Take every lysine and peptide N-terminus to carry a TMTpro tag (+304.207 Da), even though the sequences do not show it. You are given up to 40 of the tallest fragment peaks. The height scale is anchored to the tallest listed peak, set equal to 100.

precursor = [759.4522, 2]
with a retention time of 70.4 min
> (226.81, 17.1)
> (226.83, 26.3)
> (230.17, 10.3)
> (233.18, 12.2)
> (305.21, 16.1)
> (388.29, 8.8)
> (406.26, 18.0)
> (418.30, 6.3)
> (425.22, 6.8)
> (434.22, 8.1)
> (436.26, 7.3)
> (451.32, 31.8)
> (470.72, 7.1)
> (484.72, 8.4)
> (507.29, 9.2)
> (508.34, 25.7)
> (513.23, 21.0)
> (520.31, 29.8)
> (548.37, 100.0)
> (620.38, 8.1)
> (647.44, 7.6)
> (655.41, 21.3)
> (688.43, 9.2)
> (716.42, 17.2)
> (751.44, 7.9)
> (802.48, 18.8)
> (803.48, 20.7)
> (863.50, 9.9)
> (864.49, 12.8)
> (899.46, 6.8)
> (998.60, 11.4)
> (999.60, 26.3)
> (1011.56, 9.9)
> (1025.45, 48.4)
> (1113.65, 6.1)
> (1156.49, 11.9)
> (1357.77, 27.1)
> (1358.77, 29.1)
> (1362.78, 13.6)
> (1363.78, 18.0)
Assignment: TNPVFFGK
ID confidence: secure
Formula: C60[13C]14H114N12[15N]4O17
Matched intensity: 29%
Bond coverage: 6 of 7
From protein: Uncharacterized protein (Bd2795, Q6MJI2)
Residues: 194-201
Precursor neutral mass: 1516.890 Da
Order not shown by the fragments: P3-V4
Peak labels: 305.21 [intact tag]; 406.26 [b1+]; 451.32 [y1+]; 508.34 [y2+]; 520.31 [b2+]; 655.41 [y3+]; 688.43 [a4+]; 716.42 [b4+]; 802.48 [y4+]; 863.50 [b5+]; 998.60 [y6+]

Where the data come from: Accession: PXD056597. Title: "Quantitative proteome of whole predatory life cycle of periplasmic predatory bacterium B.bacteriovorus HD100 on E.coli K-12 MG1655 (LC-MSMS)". The analysed material came from Bdellovibrio bacteriovorus HD100. Recorded for this sample: strain: HD100 and K-12 MG1655; material: cell pellet; genotype: wild type; medium: Ca/HEPES buffer. Peptides were produced with trypsin as the protease. What were the spectra measured on? Orbitrap Fusion Lumos.